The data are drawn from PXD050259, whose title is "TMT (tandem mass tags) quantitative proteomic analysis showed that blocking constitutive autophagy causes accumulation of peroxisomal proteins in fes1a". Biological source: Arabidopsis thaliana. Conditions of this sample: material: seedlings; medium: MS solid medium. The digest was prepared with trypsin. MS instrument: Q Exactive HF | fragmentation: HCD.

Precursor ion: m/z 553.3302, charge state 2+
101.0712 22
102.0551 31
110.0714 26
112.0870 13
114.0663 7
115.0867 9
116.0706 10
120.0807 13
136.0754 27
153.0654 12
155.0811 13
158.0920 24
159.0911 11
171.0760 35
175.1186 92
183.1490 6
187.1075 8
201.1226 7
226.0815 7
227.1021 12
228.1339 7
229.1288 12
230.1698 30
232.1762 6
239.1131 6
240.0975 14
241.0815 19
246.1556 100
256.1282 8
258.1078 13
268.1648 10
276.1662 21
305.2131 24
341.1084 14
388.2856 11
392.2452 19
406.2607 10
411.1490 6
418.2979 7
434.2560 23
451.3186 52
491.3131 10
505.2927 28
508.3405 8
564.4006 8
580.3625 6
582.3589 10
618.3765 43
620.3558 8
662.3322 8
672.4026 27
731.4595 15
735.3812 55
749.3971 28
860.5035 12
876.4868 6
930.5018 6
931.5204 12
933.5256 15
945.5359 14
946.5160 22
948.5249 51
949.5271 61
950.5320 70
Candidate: (tmtpro)-EALIEAR (moderate); alternatively (tmtpro)-EALLEAR (very weak)
Mass alone cannot separate the I and L versions.
Neutral mass: 1104.646 Da
Fragment ions, taking the likeliest candidate:
- y(2), 246.1556
- y(1), 175.1186
- b(3), 618.3765
- immonium E, 102.0551
- b(2), 505.2927
- y(6), 672.4026
- y(1)-NH3, 158.0920
- intact tag, 305.2131
- b(1), 434.2560
- b(4), 731.4595
- immonium R-NH3, 112.0870
- y(2)-NH3, 229.1288
- b(5), 860.5035
- a(1), 406.2607